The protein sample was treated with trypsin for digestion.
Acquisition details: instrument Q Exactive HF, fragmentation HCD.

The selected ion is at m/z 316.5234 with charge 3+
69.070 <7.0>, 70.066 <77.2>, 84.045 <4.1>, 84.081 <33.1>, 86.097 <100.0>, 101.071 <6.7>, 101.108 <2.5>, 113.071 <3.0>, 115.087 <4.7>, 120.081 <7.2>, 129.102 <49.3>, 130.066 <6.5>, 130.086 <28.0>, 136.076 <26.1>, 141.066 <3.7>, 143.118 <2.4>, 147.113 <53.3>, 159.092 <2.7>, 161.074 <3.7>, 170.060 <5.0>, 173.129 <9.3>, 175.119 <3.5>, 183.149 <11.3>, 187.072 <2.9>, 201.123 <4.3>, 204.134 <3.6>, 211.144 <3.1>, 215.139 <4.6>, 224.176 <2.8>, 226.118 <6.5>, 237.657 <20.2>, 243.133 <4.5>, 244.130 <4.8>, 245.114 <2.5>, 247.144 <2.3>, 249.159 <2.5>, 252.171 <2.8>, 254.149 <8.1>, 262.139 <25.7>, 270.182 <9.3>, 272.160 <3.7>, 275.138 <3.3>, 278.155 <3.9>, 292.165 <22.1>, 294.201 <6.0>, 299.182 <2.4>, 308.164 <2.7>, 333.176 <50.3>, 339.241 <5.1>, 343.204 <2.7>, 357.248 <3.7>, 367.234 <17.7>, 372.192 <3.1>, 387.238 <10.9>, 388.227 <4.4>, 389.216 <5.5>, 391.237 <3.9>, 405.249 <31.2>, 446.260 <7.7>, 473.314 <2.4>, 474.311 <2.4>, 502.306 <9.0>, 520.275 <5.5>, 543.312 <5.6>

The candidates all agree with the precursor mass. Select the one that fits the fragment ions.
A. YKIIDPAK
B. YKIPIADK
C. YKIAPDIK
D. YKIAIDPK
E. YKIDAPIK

Answer: B
Ion matches (b and y): 5 for A, 9 for B, 5 for C, 5 for D and 7 for E.

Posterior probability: 99%
Peaks accounted for:
86.097: L/I immonium
70.066: P immonium
147.113: y1
333.176: y3
129.102: y1-H2O
84.081: K-NH3 immonium
405.249: b3
130.086: y1-NH3
136.076: Y immonium
262.139: y2
292.165: b2
183.149: int. IP-CO
387.238: b3-H2O
502.306: b4
446.260: y4
543.312: y5
339.241: int. KIP
244.130: y2-H2O
388.227: b3-NH3
272.160: y5(2+)
275.138: b2-NH3
211.144: int. IP
187.072: int. AD
101.108: K immonium
245.114: y2-NH3